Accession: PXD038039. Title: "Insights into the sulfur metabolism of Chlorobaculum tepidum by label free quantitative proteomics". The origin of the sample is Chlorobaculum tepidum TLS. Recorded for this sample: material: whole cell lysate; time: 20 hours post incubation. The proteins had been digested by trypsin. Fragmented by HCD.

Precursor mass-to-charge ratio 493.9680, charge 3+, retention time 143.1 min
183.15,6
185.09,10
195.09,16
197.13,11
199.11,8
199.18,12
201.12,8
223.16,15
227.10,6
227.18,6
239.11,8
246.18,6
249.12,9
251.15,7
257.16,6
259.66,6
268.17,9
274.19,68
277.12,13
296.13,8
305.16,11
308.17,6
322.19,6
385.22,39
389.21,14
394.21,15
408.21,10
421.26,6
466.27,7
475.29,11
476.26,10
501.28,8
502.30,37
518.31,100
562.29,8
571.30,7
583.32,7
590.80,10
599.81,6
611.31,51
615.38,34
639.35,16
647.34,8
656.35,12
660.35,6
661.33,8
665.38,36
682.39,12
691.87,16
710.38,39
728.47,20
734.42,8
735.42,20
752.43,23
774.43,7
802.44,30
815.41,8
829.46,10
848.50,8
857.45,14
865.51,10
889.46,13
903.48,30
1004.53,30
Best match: LKENPGLLILDVR 99%
Molecular formula: C67H118N18O19 | Mass error: +0.1 ppm | Explained intensity: 24% | Taxon: Chlorobaculum tepidum
Interpreted peaks: 257.16 = y2-NH3, 268.17 = int PGL, 274.19 = y2, 389.21 = y3, 502.30 = y4, 615.38 = y5, 639.35 = b6, 728.47 = y6, 734.42 = b7-H2O, 752.43 = b7, 865.51 = b8